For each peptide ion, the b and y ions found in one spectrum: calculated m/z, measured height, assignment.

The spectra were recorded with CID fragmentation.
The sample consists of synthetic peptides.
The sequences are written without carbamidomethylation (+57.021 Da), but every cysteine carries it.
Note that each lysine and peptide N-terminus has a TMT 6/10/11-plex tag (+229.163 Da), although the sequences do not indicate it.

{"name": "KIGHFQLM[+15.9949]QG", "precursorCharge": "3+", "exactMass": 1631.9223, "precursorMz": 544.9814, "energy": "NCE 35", "peaks": [[204.098,0.05,"y2+"],[351.133,0.08,"y3+"],[379.270,0.01,"b3++"],[447.800,0.13,"b4++"],[464.217,0.05,"y4+"],[521.334,0.17,"b5++"],[523.758,0.40,"y9++"],[585.363,0.38,"b6++"],[587.428,0.01,"b1+"],[592.276,0.01,"y5+"],[641.905,0.71,"b7++"],[715.423,1.00,"b8++"],[739.344,0.04,"y6+"],[779.452,0.01,"b9++"]]}

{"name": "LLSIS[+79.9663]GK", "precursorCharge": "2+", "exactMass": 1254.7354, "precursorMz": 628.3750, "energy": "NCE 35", "peaks": [[343.254,0.82,"b1+"],[357.193,0.01,"y4++"],[376.276,0.73,"y1+"],[400.709,0.62,"y5++"],[433.297,0.39,"y2+"],[456.338,0.35,"b2+"],[457.251,0.21,"y6++"],[543.370,0.40,"b3+"],[600.296,1.00,"y3+"],[656.454,0.11,"b4+"],[713.380,0.06,"y4+"],[800.412,0.16,"y5+"],[823.453,0.06,"b5+"],[880.474,0.23,"b6+"],[913.496,0.12,"y6+"]]}

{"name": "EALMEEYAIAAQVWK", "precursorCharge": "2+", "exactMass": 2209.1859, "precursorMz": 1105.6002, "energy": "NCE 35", "peaks": [[376.276,0.43,"y1+"],[430.250,0.14,"b2+"],[543.334,0.14,"b3+"],[562.355,0.29,"y2+"],[661.423,0.14,"y3+"],[674.374,1.00,"b4+"],[789.482,0.14,"y4+"],[803.417,0.29,"b5+"],[860.519,0.29,"y5+"],[931.556,0.71,"y6+"],[932.460,0.71,"b6+"],[1044.640,0.29,"y7+"],[1095.523,0.29,"b7+"],[1166.560,0.43,"b8+"],[1278.741,0.14,"y9+"],[1279.644,0.71,"b9+"],[1350.681,0.29,"b10+"],[1407.783,0.14,"y10+"],[1421.718,0.14,"b11+"],[1536.826,0.57,"y11+"],[1834.925,0.14,"b14+"]]}

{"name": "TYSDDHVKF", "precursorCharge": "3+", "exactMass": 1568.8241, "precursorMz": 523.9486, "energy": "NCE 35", "peaks": [[331.218,0.01,"b1+"],[380.239,0.12,"y4++"],[437.753,0.37,"y5++"],[474.717,1.00,"b6++"],[494.281,0.02,"b2+"],[581.313,0.01,"b3+"],[622.413,0.27,"y3+"],[696.340,0.38,"b4+"],[702.880,0.02,"b8++"],[811.367,0.30,"b5+"],[948.426,0.03,"b6+"]]}

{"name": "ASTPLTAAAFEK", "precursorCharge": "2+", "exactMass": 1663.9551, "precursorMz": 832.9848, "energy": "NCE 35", "peaks": [[301.207,0.11,"b1+"],[376.276,0.21,"y1+"],[388.239,0.16,"b2+"],[489.287,0.32,"b3+"],[505.318,0.14,"y2+"],[639.369,0.02,"y10++"],[652.387,0.24,"y3+"],[699.424,0.12,"b5+"],[723.424,0.26,"y4+"],[794.461,0.28,"y5+"],[800.472,0.27,"b6+"],[865.498,0.23,"y6+"],[871.509,0.15,"b7+"],[942.546,0.19,"b8+"],[966.546,0.24,"y7+"],[1013.583,0.18,"b9+"],[1079.630,0.06,"y8+"],[1160.651,0.11,"b10+"],[1176.683,1.00,"y9+"],[1277.730,0.12,"y10+"],[1289.694,0.17,"b11+"],[1364.762,0.18,"y11+"]]}

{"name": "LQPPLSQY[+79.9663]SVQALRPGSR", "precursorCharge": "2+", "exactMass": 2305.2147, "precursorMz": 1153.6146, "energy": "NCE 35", "peaks": [[343.254,0.20,"b1+"],[416.225,0.27,"y4+"],[471.313,0.98,"b2+"],[492.291,0.02,"y9++"],[535.807,0.02,"y10++"],[568.366,0.04,"b3+"],[572.326,0.07,"y5+"],[657.322,0.02,"y11++"],[665.418,0.02,"b4+"],[685.410,0.06,"y6+"],[721.351,0.03,"y12++"],[756.448,0.11,"y7+"],[764.867,0.03,"y13++"],[778.502,0.25,"b5+"],[821.409,0.09,"y14++"],[865.534,0.09,"b6+"],[869.935,0.71,"y15++"],[884.506,0.14,"y8+"],[918.462,0.97,"y16++"],[946.006,0.11,"b14++"],[982.491,0.10,"y17++"],[983.574,0.12,"y9+"],[993.593,0.17,"b7+"],[994.532,0.12,"b15++"],[1023.043,0.08,"b16++"],[1066.559,0.20,"b17++"],[1070.607,0.15,"y10+"],[1236.623,0.06,"b8+"],[1313.636,0.21,"y11+"],[1323.655,0.05,"b9+"],[1422.723,0.07,"b10+"],[1441.695,0.05,"y12+"],[1528.727,0.20,"y13+"],[1550.782,0.15,"b11+"],[1621.819,0.06,"b12+"],[1641.811,0.04,"y14+"],[1734.903,0.08,"b13+"],[1738.864,0.37,"y15+"],[1835.916,1.00,"y16+"],[1891.004,0.23,"b14+"],[1963.975,0.03,"y17+"]]}

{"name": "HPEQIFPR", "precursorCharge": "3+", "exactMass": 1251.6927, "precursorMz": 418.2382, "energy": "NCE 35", "peaks": [[175.119,0.08,"y1+"],[232.645,0.01,"b2++"],[272.172,0.12,"y2+"],[297.166,0.30,"b3++"],[330.695,0.03,"y5++"],[361.195,0.51,"b4++"],[367.229,1.00,"b1+"],[443.743,0.85,"y7++"],[491.271,0.02,"b6++"],[532.324,0.30,"y4+"],[593.324,0.11,"b3+"],[660.383,0.39,"y5+"],[721.383,0.04,"b4+"],[789.425,0.04,"y6+"]]}

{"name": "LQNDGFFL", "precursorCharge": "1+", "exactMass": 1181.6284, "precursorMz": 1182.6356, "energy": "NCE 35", "peaks": [[343.254,0.03,"b1+"],[471.313,0.10,"b2+"],[585.356,0.10,"b3+"],[700.383,1.00,"b4+"],[757.404,0.15,"b5+"],[840.389,0.02,"y7+"],[904.473,0.62,"b6+"],[1051.541,0.66,"b7+"]]}